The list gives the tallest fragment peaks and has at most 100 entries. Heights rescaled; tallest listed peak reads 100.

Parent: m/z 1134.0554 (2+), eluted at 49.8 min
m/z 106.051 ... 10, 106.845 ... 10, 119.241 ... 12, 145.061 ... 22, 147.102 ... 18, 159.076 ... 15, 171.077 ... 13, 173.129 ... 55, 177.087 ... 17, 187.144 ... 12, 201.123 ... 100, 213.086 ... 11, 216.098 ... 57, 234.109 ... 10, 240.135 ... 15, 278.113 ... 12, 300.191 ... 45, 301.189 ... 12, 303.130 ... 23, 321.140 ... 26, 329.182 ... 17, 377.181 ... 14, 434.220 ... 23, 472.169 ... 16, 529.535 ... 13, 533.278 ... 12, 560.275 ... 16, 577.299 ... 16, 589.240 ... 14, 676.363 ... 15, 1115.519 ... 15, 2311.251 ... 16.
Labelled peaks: 106.05 y1, 177.09 y2, 234.11 y3, 321.14 y4, 434.22 y5, 201.12 b2, 300.19 b3, 577.30 b5, 676.36 b6, 159.08 y2-18, 216.10 y3-18, 303.13 y4-18, 560.28 b5-17, 173.13 a2, 145.06 internal-GS, 278.11 internal-YN, 329.18 internal-ISGA, 377.18 internal-VYN
Top hit: TVVYNVNDNILDGSETVISGAS
Certainty: 90%
Mods: none
Formula: C96H155N25O38
Share of listed intensity explained: 72%
Backbone bonds with an ion: 9 of 21
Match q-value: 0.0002
Precursor neutral mass: 2266.096 Da
Specificity: one end was not made by the enzyme

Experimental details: Protease: trypsin. Acquisition details: instrument Q Exactive HF, fragmentation HCD.